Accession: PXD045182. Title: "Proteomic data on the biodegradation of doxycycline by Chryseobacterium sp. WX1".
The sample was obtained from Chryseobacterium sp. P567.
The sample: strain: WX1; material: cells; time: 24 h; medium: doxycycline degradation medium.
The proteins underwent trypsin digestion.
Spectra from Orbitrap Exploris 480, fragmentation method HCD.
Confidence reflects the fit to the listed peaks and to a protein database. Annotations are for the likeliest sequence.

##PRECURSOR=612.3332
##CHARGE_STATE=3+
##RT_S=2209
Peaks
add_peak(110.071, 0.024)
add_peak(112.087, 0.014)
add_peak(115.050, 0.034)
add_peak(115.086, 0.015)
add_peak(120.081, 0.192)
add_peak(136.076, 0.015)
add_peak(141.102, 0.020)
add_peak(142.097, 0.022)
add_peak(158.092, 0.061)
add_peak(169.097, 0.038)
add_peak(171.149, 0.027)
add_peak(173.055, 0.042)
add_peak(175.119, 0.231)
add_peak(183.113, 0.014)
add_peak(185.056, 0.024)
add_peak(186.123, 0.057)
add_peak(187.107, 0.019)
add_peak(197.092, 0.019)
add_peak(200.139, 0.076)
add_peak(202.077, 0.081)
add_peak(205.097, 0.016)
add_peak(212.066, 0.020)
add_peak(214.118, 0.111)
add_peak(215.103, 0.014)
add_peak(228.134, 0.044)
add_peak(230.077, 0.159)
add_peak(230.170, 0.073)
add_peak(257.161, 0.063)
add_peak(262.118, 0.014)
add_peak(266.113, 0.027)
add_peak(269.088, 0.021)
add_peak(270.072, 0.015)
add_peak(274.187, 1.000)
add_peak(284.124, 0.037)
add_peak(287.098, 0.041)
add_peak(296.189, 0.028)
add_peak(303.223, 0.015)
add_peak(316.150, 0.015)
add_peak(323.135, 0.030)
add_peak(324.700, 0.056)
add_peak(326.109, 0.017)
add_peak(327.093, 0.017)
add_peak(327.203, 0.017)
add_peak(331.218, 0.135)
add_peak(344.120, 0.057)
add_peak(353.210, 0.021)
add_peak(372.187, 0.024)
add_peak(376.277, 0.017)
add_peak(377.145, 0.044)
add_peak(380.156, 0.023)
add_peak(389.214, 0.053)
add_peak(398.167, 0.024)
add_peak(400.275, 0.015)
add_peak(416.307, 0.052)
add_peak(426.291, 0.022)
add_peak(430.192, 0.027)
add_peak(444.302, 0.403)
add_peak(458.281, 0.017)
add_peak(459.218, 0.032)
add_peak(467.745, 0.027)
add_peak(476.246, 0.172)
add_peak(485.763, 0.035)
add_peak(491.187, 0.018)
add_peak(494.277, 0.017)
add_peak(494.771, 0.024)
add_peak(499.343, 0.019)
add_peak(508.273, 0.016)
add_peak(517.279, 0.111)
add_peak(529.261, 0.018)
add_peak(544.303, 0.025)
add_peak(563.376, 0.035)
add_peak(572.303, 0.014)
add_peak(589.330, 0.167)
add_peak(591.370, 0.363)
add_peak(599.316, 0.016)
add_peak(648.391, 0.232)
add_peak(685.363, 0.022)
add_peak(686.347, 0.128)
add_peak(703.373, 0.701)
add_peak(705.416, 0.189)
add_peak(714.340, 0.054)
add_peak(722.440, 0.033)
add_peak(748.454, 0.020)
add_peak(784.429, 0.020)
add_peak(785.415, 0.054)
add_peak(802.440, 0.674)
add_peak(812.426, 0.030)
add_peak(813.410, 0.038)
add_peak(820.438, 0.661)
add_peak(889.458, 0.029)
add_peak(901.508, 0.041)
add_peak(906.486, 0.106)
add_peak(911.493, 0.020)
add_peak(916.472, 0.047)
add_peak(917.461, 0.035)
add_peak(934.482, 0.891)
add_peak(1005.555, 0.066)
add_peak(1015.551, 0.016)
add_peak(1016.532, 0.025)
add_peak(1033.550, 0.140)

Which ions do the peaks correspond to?
175.119 = y1 +R, 274.187 = y2 +V, 389.214 = y3 +D, 476.246 = y4 +S, 589.330 = y5 +L, 703.373 = y6 +N, 802.440 = y7 +V, 901.508 = y8 +V, 1015.551 = y9 +N, 331.218 = b1 +[TMT6plex]-T, 444.302 = b2 +I, 591.370 = b3 +F, 648.391 = b4 +G, 705.416 = b5 +G, 820.438 = b6 +D, 934.482 = b7 +N, 1033.550 = b8 +V, 158.092 = y1-17, 257.161 = y2-17, 372.187 = y3-17, 459.218 = y4-17, 572.303 = y5-17, 685.363 = y6-18, 686.347 = y6-17, 784.429 = y7-18, 785.415 = y7-17, 426.291 = b2-18, 916.472 = b7-18, 917.461 = b7-17, 1016.532 = b8-17, 303.223 = a1, 416.307 = a2, 563.376 = a3, 906.486 = a7, 1005.555 = a8, 115.050 = int GG, 173.055 = int GD, 186.123 = int NV-28, 187.107 = int DV-28, 200.139 = int NL-28, 205.097 = int FG, 214.118 = int NV, 215.103 = int DV, 228.134 = int NL, 230.077 = int DN, 262.118 = int FGG, 287.098 = int GDN, 316.150 = int LSD, 327.203 = int VNL, 344.120 = int GGDN, 377.145 = int FGGD, 430.192 = int NLSD, 112.087 = imm R-17, 120.081 = imm F, 230.170 = tag ion

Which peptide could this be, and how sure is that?
[TMT6plex]-TIFGGDNVVNLSDVR, probability 99%